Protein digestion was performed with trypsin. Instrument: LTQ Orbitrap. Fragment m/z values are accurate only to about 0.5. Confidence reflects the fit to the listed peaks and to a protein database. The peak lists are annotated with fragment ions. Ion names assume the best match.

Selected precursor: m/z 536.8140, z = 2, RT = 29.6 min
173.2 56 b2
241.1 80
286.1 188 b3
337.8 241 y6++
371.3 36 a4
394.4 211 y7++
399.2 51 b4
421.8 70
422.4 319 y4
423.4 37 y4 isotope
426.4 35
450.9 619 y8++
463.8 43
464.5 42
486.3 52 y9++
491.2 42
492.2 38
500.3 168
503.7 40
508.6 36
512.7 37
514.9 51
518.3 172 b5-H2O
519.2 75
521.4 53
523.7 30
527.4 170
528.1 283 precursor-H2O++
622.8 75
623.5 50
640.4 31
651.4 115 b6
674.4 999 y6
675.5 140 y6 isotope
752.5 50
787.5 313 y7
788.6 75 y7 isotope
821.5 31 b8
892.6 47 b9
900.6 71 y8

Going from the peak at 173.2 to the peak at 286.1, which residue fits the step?
It works out to 112.9, which fits leucine or isoleucine (L/I) (residue mass 113.1).

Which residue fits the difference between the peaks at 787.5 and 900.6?
Difference 113.1, in line with leucine or isoleucine (L/I) (residue mass 113.1).

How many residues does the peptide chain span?
The peptide is 10 residues long.

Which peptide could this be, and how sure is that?
1. TALIHDGLAR[+6.0201] (confidence 0.99)